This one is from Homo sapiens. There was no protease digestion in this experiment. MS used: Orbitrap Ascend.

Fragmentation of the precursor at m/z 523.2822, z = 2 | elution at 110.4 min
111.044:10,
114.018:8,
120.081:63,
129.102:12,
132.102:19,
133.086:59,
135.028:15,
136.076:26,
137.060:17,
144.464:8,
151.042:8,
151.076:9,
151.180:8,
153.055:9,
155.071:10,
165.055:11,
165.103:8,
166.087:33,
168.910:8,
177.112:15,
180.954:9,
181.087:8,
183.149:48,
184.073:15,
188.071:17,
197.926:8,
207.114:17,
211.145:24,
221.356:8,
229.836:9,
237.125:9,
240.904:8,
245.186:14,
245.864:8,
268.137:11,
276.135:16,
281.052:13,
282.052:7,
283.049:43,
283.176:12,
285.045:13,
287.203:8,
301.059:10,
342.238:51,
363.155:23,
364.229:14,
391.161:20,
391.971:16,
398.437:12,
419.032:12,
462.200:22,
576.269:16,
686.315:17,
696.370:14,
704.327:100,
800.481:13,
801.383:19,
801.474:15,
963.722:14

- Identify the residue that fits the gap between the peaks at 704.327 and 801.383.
  Gap of 97.056 observed, consistent with residue mass 97.053 for proline (P).

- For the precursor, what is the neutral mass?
  1044.550 Da. Working: subtract the proton mass 1.00728 from the m/z, then multiply by 2.

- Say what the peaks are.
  {"704.33": "b6", "120.08": "imm F", "342.24": "y3", "462.20": "b4", "391.16": "b3", "801.38": "b7", "132.10": "y1", "686.32": "b6-H2O", "276.14": "b2", "245.19": "y2"}

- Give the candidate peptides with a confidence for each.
  #1 FQDALEPLL (99%)

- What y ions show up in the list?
  y1, y2 and y3.

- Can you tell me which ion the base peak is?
  m/z: 704.327 | Ion: b6 | Description: the first 6 residues (FQDALE), charge 1+